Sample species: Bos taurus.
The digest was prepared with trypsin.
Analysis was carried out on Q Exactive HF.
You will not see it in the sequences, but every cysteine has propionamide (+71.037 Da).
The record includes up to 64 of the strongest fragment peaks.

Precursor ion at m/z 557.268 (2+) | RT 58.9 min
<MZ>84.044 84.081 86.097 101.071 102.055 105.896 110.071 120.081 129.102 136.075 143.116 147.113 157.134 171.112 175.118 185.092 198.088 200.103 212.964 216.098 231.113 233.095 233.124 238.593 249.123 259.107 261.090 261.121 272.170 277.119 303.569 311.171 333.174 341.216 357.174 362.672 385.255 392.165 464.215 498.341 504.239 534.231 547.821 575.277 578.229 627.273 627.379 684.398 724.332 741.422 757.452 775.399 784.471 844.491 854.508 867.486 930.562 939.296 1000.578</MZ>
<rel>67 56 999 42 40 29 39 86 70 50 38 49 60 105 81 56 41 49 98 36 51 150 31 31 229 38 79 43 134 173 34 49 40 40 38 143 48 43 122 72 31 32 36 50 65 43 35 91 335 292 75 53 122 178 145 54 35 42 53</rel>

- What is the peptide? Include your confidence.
  EFIPYMADK - 0.99

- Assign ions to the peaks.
  imm. L/I	86.097
y6	724.332
a2	249.123
b2	277.119
y6++	362.672
y4	464.215
imm. F	120.081
y1-H2O	129.102
imm. E-H2O	84.044
int. PYMAD	578.229
imm. K-NH3	84.081
imm. Y	136.075
y1	147.113
y5	627.273
int. PYM	392.165
int. PY	261.121
y3	333.174
a1	102.055
b2-H2O	259.107
Probable second peptide in the scan: EMLGGEIIPR (2+, m/z 557.80): y1 175.118, b2 261.090, y2 272.170, y3 385.255, y4 498.341, y5 627.379, y6 684.398, y7 741.422, y8 854.508